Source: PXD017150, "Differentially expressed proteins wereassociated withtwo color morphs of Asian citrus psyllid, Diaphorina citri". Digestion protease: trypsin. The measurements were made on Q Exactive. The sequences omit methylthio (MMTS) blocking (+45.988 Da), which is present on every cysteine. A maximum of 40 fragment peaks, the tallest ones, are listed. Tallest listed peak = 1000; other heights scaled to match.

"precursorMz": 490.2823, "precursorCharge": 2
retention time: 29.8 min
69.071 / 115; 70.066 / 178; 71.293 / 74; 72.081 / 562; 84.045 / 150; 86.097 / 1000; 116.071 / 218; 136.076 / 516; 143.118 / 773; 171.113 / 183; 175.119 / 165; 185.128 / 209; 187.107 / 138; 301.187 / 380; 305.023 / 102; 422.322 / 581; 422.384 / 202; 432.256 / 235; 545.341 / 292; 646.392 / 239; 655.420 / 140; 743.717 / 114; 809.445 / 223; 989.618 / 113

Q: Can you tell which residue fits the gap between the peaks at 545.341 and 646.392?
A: The peaks are 101.051 apart, matching threonine (T) with residue mass 101.048.

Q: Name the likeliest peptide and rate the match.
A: AVYTIASVR
Confidence: confident

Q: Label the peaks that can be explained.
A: imm(V) at 72.08, imm(L/I) at 86.10, imm(Y) at 136.08, a2 at 143.12, b2 at 171.11, y1 at 175.12, internal IA at 185.13, internal SV at 187.11, y4 at 432.26, y5 at 545.34, y6 at 646.39, y7 at 809.45

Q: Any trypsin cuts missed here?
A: No missed cleavages.

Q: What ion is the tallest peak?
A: Ion: imm(L/I). m/z: 86.097. Corresponds to the immonium ion of leucine or isoleucine.